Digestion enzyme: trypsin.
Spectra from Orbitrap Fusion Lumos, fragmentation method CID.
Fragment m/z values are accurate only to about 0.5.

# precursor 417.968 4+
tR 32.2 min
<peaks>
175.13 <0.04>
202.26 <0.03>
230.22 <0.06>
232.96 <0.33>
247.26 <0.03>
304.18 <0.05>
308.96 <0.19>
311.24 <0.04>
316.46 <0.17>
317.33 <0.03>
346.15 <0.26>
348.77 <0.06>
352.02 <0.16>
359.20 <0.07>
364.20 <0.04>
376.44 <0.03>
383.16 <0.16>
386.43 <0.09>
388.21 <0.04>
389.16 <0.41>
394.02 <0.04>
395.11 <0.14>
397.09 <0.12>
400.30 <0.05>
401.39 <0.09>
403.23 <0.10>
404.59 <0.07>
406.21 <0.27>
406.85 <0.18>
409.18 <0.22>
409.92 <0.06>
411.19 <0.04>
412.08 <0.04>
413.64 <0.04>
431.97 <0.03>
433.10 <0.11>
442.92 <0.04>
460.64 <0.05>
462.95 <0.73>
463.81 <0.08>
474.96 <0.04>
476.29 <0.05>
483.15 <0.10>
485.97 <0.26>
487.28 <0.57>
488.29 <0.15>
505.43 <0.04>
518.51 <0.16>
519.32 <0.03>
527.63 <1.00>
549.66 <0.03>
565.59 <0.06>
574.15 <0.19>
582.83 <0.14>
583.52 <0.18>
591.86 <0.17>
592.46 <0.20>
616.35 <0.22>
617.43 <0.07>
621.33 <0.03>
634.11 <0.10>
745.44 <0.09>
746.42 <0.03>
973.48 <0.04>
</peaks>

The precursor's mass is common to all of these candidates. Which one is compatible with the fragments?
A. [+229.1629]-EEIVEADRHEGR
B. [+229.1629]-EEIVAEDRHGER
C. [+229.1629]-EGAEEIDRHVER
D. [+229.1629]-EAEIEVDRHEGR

Candidate C.

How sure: 0.99
Fragment matches: 175.13 = y1, 202.26 = y3++, 304.18 = y2, 308.96 = y7+++ or b4++, 348.77 = y5++, 352.02 = y8+++, 359.20 = b1, 388.21 = a2, 395.11 = y9+++, 403.23 = y3, 406.21 = y6++, 462.95 = y7++, 487.28 = b3 or b7++, 518.51 = y8-H2O++, 527.63 = y8++, 565.59 = b8++, 582.83 = y9-H2O++, 591.86 = y9++, 616.35 = b4, 617.43 = b4 isotope, 634.11 = b9++, 745.44 = b5, 746.42 = b5 isotope, 973.48 = b7